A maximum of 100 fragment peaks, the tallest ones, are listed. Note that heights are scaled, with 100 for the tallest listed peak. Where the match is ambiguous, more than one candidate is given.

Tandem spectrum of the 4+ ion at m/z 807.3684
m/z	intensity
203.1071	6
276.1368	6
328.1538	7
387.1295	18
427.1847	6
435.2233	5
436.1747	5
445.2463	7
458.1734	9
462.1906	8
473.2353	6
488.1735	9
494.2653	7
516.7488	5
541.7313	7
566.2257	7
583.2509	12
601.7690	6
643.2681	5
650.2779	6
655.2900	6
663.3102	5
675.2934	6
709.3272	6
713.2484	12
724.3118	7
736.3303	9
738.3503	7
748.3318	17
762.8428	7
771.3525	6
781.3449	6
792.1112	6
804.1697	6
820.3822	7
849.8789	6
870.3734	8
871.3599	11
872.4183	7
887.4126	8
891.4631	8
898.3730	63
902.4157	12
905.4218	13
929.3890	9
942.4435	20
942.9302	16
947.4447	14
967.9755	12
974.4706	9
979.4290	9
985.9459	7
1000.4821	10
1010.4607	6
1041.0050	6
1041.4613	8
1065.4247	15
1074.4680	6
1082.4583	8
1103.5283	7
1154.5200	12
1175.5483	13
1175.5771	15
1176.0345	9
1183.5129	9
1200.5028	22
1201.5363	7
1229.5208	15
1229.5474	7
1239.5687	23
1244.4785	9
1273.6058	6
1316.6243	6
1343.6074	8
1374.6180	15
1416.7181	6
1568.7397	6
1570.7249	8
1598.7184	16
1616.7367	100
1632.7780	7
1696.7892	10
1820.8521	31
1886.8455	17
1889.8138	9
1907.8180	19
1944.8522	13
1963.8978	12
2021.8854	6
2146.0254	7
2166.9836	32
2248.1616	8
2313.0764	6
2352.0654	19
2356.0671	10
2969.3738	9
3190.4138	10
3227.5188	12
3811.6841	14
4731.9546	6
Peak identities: -
Best match: unidentified

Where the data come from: Taxonomy: Mus musculus. Sample conditions: material: sperm from caudal epididymis; time: 8 weeks old; multiplexed genotypes: Tmem232 knockout and wild type. The digestion used trypsin. What were the spectra measured on? timsTOF Pro. Note that fragments of known charge are reported as if singly charged.